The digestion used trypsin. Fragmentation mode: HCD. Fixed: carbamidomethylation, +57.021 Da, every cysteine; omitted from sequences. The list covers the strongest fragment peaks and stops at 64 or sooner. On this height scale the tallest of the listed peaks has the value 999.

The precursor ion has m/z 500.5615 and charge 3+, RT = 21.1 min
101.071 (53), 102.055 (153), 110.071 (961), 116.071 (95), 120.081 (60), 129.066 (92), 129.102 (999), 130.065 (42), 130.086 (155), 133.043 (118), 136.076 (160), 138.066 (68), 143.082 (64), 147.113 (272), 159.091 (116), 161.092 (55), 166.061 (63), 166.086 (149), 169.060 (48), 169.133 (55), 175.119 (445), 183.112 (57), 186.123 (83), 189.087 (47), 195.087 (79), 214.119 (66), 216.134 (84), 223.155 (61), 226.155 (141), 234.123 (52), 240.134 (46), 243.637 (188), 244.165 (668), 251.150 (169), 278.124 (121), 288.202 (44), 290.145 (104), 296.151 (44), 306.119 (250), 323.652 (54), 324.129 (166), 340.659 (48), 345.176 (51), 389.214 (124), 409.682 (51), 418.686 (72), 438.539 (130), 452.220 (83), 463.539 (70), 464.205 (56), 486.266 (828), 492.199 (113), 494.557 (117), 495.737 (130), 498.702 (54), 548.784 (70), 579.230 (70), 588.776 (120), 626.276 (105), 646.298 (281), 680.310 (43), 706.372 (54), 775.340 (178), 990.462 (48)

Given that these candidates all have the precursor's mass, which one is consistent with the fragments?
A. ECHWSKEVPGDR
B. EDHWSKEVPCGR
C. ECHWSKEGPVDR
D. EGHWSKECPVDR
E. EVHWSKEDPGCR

Option D: EGHWSKECPVDR.

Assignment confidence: 99%
Ion assignments:
102.06 a1
110.07 imm(H)
133.04 imm(C(cam))
159.09 imm(W)
169.06 b2-18
175.12 y1
195.09 internal-GH
216.13 internal-SK
243.64 y4(2+)
290.15 y2
306.12 b3-18
323.65 y5(2+)
324.13 b3
345.18 internal-SKE
389.21 y3
418.69 b7-18(2+)
438.54 y10(3+)
452.22 y7(2+)
486.27 y4
492.20 b4-18
494.56 precursor-18(3+)
495.74 y8(2+)
498.70 b8-18(2+)
579.23 b5-18
588.78 y9(2+)
646.30 y5
775.34 y6
990.46 y8